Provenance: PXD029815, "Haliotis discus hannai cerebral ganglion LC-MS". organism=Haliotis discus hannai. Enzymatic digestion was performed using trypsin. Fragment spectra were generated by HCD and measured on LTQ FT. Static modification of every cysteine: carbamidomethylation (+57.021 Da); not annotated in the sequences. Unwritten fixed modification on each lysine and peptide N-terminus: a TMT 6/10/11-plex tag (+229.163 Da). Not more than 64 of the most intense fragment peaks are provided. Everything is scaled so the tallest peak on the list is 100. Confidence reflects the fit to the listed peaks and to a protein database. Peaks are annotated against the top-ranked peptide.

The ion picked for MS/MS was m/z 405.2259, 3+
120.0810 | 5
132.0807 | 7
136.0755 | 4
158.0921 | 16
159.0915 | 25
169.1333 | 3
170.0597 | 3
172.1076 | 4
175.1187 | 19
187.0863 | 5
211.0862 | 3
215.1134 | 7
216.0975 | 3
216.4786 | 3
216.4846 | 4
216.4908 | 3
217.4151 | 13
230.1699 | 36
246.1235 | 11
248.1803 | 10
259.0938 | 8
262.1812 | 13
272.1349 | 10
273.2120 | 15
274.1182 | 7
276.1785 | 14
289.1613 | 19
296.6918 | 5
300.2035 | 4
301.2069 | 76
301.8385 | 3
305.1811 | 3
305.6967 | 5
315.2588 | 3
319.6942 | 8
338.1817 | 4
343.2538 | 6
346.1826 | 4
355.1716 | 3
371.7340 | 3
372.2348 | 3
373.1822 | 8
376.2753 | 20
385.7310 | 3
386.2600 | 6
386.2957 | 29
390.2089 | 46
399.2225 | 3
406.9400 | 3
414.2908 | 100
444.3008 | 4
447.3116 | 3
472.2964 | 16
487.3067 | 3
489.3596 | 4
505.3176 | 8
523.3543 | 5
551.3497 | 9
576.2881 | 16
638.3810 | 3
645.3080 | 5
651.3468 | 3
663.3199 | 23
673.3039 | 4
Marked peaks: 175.12: y_1 +R | 289.16: y_3 +GG | 390.21: y_4 +T | 576.29: y_5 +W | 663.32: y_6 +S | 301.21: b_1 +A | 414.29: b_2 +I | 551.35: b_3 +H | 276.18: b_3 2+ | 638.38: b_4 +S | 319.69: b_4 2+ | 158.09: y_1-NH3 | 215.11: y_2-NH3 | 272.13: y_3-NH3 | 373.18: y_4-NH3 | 645.31: y_6-H2O | 273.21: a_1 | 386.30: a_2 | 523.35: a_3 | 399.22: precursor-H2O 3+ | 216.10: int. TGG | 246.12: int. SW-CO | 274.12: int. SW | 338.18: int. IHS | 159.09: imm. W | 230.17: cleaved tag
Possible identities:
1) AIHSWTGGR (prob. 99%)
PTMs: only the fixed ones
Chemical formula: C51[13C]4H85N16[15N]O14
Backbone bonds with an ion: 7 of 8
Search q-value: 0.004
Termini: one end was not made by the enzyme
Stretches of unproven order: none